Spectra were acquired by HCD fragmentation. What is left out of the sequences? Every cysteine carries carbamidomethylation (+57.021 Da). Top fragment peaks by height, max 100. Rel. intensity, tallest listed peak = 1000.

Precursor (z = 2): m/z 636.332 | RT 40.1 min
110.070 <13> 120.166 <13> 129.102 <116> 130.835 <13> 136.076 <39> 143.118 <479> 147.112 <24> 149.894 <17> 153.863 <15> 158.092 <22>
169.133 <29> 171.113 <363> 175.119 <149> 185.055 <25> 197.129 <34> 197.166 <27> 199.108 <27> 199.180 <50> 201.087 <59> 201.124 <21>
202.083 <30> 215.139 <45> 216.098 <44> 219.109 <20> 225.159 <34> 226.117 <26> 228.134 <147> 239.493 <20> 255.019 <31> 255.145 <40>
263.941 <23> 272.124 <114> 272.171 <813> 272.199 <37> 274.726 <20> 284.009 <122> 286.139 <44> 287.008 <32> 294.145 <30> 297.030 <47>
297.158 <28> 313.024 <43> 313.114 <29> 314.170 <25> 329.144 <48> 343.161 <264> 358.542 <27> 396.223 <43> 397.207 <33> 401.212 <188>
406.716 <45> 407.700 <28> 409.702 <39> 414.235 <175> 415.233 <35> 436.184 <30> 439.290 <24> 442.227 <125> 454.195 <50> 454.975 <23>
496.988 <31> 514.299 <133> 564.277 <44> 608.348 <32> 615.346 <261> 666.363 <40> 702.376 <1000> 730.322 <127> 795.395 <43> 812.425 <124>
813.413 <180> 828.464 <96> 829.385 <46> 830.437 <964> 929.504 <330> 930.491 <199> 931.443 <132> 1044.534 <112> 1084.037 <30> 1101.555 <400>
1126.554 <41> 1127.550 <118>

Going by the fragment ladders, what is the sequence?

The neutral mass is 1270.649 Da for the 2+ precursor at m/z 636.332.

The y series is read from the C-terminus and starts from water plus a proton (19.018):
y1 175.119: +156.101 = R
y2 272.171: +97.052 = P
y3 401.212: +129.041 = E
y4 514.299: +113.087 = L/I
y5 615.346: +101.047 = T
y6 702.376: +87.030 = S
y7 830.437: +128.061 = Q
y8 929.504: +99.067 = V
y9 1044.534: +115.030 = D
y10 1101.555: +57.021 = G
From the final y ion to the full peptide (MH+): 170.10 = perhaps A + V, or G + L/I (order unknown)

The b ions, taken from the N-terminus, build up from a proton (1.007):
b2 171.113: +170.106 = perhaps A + V, or G + L/I (order unknown)
b3 228.134: +57.021 = G
b4 343.161: +115.027 = D
b5 442.227: +99.066 = V

Partial sequence: <gap 170.106>GDVQSTLEPR. I and L are not distinguished.

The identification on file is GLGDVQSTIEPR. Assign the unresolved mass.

GL weighs 170.106, for the gap of 170.106.
Peptide mass: 1270.652 Da (calculated).

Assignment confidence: 99%
Peak identities:
m/z 143.118: a2
m/z 158.092: y1-NH3
m/z 171.113: b2
m/z 175.119: y1
m/z 197.129: int. TI-H2O
m/z 215.139: int. TI
m/z 216.098: int. QS
m/z 228.134: b3
m/z 255.145: y2-NH3
m/z 272.124: int. GDV
m/z 272.171: y2
m/z 286.139: int. LGD
m/z 343.161: b4
m/z 401.212: y3
m/z 406.716: y7-H2O++
m/z 414.235: a5
m/z 442.227: b5
m/z 514.299: y4
m/z 615.346: y5
m/z 702.376: y6
m/z 812.425: y7-H2O
m/z 813.413: y7-NH3
m/z 830.437: y7
m/z 929.504: y8
m/z 1044.534: y9
m/z 1101.555: y10